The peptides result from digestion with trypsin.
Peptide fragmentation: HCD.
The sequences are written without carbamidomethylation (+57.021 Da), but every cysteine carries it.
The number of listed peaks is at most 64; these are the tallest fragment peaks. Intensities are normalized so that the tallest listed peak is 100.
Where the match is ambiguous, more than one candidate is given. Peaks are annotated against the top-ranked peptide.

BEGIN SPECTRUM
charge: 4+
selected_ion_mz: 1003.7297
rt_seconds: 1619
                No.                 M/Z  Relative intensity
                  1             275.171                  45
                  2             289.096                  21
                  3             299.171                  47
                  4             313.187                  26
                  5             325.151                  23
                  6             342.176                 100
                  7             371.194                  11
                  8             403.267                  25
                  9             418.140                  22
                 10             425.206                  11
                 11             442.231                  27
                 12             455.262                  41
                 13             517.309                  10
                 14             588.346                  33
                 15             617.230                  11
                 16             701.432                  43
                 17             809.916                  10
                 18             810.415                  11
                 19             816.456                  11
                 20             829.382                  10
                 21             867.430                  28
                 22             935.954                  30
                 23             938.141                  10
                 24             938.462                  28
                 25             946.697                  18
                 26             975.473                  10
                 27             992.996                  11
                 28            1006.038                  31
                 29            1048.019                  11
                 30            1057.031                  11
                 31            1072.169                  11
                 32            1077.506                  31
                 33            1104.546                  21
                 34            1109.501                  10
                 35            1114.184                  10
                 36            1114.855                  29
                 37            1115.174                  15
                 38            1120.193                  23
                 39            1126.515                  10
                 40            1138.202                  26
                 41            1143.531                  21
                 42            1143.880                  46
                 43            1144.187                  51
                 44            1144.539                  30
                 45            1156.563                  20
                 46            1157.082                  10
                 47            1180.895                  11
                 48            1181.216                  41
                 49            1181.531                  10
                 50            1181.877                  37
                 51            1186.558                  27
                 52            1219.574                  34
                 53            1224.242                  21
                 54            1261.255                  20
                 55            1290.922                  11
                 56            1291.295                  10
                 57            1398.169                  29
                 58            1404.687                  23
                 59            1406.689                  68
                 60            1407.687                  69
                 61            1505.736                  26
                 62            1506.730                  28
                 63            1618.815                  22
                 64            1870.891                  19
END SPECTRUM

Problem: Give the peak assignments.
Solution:
| m/z | ion |
|---|---|
| 275.171 | y3 |
| 289.096 | internal QC |
| 299.171 | internal IAN |
| 313.187 | internal AQL |
| 325.151 | b3-NH3 |
| 342.176 | b3 |
| 371.194 | internal QLE |
| 403.267 | y4 |
| 418.140 | internal CQE |
| 442.231 | internal AQLE |
| 455.262 | b4 |
| 517.309 | y5 |
| 588.346 | y6 |
| 701.432 | y7 |
| 809.916 | y15++ |
| 810.415 | y15++ 13C |
| 816.456 | y8 |
| 867.430 | y16++ |
| 935.954 | y17++ |
| 938.141 | y25+++ |
| 1048.019 | y19-NH3++ |
| 1104.546 | y10 |
| 1143.531 | y30+++ |
| 1186.558 | y31+++ |
| 1219.574 | y11 |
| 1224.242 | y32+++ |
| 1398.169 | y25-NH3++ |
| 1404.687 | y13 |
| 1406.689 | y25++ |
| 1505.736 | y14 |
| 1506.730 | y14 13C |
| 1618.815 | y15 |
| 1870.891 | y17 |

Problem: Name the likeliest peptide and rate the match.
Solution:
#1 (+43.01)-VAQLEAQCQEPCKDTVQIHDITGKDCQDIANKGAK - 99%